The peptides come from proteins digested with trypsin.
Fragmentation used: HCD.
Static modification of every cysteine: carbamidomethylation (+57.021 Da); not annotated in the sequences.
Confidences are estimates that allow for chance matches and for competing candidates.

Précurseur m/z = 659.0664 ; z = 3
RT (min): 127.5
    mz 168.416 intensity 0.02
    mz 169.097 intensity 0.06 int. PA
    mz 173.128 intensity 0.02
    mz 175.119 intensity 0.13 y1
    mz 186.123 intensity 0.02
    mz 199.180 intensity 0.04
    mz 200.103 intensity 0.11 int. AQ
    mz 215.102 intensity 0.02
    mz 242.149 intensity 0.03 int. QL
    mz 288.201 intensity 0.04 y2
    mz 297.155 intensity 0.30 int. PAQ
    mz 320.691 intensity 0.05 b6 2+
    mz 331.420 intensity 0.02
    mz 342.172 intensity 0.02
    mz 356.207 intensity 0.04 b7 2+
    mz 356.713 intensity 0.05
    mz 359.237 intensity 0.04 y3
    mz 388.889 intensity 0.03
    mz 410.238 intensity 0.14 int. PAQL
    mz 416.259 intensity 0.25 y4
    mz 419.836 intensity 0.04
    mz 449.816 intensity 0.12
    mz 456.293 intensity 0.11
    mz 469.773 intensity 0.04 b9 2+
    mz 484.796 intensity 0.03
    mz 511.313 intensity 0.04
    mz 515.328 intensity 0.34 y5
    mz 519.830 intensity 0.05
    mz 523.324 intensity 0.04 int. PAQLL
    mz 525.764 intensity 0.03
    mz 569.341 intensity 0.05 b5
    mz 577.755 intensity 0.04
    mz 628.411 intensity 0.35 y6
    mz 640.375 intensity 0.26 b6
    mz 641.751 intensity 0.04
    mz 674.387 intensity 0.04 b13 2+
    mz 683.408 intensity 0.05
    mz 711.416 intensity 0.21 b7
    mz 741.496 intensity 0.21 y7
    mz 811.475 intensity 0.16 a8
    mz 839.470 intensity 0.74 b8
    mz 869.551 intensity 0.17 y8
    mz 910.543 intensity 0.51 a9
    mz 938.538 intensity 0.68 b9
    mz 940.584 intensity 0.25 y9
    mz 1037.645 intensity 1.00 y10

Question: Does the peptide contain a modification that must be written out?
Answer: Yes, acetylation on the N-terminus.

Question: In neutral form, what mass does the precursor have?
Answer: From (m/z − 1.00728) × 3 we get 1974.177 Da.

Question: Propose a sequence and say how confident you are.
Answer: (ac)-RLTVGAAQVPAQLLVGALR
Match confidence: firm